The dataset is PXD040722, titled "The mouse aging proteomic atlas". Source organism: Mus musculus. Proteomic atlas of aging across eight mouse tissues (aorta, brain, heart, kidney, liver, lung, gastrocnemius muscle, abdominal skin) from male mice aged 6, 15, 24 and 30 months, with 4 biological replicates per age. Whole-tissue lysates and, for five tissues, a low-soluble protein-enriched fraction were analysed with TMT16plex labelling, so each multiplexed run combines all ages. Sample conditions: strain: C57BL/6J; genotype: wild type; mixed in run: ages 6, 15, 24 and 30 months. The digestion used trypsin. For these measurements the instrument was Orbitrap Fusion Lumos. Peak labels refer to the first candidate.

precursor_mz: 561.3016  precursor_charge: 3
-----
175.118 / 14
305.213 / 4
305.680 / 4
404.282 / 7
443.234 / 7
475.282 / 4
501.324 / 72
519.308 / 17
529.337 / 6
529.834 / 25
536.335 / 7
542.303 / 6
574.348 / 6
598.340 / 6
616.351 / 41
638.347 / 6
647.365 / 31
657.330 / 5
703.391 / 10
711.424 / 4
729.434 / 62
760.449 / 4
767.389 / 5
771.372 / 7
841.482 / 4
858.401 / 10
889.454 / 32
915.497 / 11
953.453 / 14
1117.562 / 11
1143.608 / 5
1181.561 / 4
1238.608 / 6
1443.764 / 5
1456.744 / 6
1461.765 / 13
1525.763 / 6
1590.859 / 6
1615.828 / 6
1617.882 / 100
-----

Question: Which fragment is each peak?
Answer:
175.118: y1 +R
501.324: y4 +GLR
616.351: y5 +N[Deamidated]
729.434: y6 +I
915.497: y8 +AD
1143.608: y10 +VE
638.347: b3 +[TMTpro]-M[Oxidation]SV
767.389: b4 +E
953.453: b6 +AD
1181.561: b8 +IN[Deamidated]
475.282: b2-64
574.348: b3-64
703.391: b4-64
889.454: b6-64
1117.562: b8-64
1443.764: b11-64
305.213: whole tag

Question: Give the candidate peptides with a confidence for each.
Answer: [TMTpro]-M[Oxidation]SVEADIN[Deamidated]GLRR (confident, 99%)

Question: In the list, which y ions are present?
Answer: y1, y4, y5, y6, y8 and y10.